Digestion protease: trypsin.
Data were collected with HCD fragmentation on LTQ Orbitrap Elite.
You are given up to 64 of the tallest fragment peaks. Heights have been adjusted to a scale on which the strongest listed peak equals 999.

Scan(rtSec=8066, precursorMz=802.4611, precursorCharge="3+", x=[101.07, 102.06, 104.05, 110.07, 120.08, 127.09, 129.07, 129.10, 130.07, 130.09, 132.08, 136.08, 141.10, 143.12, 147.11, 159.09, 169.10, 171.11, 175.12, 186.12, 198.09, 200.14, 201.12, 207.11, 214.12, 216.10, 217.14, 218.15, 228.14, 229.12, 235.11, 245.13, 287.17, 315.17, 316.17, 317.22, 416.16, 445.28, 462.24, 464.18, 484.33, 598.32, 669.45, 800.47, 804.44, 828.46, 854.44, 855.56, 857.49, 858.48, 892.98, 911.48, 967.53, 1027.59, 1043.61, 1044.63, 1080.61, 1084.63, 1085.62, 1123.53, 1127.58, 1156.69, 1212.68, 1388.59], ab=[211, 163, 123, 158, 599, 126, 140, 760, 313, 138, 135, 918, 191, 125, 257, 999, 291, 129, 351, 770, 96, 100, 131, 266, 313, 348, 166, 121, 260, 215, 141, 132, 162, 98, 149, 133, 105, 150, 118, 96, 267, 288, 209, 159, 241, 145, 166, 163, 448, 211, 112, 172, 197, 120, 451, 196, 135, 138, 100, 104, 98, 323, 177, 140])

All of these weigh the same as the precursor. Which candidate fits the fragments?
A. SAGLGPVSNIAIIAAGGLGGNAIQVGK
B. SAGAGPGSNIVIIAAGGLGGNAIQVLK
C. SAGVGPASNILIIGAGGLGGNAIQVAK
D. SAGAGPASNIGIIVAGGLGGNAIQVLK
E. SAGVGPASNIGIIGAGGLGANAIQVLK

Answer: C, SAGVGPASNILIIGAGGLGGNAIQVAK. Looking at matched b and y ions, we get 5 for A, 2 for B, 12 for C, 2 for D and 4 for E.

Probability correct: 99%
Peak annotations:
- 147.11: y1
- 218.15: y2
- 317.22: y3
- 445.28: y4
- 800.47: y8
- 857.49: y9
- 1212.68: y14
- 216.10: b3
- 315.17: b4
- 854.44: b10
- 967.53: b11
- 1080.61: b12
- 129.10: y1-H2O
- 130.09: y1-NH3
- 200.14: y2-H2O
- 201.12: y2-NH3
- 598.32: y14-NH3²⁺
- 198.09: b3-H2O
- 287.17: a4
- 214.12: GVG internal
- 228.14: AGV internal
- 101.07: imm. Q